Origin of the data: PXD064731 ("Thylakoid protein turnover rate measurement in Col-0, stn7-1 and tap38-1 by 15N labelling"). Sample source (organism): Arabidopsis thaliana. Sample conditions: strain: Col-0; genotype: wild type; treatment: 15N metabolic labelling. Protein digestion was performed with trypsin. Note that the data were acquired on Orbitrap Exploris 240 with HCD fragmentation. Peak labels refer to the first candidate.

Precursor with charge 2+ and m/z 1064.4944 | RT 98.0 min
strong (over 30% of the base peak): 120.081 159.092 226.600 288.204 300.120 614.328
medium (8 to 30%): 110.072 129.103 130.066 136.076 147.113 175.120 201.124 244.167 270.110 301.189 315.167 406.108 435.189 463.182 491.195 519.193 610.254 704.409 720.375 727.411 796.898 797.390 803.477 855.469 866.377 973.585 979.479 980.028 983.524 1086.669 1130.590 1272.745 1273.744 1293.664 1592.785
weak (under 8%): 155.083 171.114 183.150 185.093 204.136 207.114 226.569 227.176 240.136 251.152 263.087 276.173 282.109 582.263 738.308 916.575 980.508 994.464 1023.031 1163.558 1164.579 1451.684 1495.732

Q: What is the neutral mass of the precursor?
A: (m/z − 1.00728) × 2 = 2126.974 Da.

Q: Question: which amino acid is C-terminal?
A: R, arginine.

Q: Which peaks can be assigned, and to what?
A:
m/z 175.120: y1 +R
m/z 288.204: y2 +L
m/z 614.328: y5 +PND
m/z 727.411: y6 +L
m/z 855.469: y7 +Q
m/z 983.524: y8 +Q
m/z 1130.590: y9 +F
m/z 1293.664: y10 +Y
m/z 1495.732: y12 +SD
m/z 1592.785: y13 +P
m/z 796.898: y13²⁺
m/z 282.109: internal PSD-H2O
m/z 300.120: internal PSD
m/z 463.182: internal PSDY
m/z 610.254: internal PSDYF
m/z 738.308: internal PSDYFQ
m/z 120.081: immonium F
m/z 136.076: immonium Y

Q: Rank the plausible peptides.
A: C[+57.0215]FDLPSDYFQQLPNDLR, probability 0.99
Likely also present: LGSFSLNSLLLSPSSNNWWLGLVGQFKPK [z=3] - y1 147.113, b2 171.114, y2 244.167, y6 704.409, y7 803.477, y9 973.585, y10 1086.669, y11 1272.745